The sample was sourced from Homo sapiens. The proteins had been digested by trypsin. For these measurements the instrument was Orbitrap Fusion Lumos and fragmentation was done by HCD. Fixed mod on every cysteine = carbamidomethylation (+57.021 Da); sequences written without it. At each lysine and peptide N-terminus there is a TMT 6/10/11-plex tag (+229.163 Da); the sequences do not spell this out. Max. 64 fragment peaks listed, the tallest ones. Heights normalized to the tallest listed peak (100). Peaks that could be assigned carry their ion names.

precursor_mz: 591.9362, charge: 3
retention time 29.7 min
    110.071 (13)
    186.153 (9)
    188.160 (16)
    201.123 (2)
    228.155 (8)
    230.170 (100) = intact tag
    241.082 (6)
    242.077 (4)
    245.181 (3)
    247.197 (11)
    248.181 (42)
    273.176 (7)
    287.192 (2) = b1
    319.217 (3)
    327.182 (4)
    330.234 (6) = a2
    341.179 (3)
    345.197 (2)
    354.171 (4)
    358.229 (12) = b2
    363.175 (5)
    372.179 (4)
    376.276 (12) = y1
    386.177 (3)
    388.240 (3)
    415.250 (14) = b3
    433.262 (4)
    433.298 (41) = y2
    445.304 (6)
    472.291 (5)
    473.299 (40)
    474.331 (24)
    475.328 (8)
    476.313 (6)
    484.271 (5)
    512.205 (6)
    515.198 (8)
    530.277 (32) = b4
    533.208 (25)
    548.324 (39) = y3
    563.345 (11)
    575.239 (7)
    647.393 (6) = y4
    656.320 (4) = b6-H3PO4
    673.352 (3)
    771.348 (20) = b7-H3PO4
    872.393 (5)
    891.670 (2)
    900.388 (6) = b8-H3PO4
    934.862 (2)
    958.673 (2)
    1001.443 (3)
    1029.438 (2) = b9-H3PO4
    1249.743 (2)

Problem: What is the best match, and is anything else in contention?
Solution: GAGDGS(+79.97)DEEVDGK (confidence 0.99)

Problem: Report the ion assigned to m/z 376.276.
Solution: Identity of m/z 376.276: y1 - the last residue (K), charge 1+.

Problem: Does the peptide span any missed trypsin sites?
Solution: No missed cleavages.

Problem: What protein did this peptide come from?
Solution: Myosin-9 (MYH9, P35579), residues 1938 to 1950.

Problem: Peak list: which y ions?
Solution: y1, y2, y3 and y4.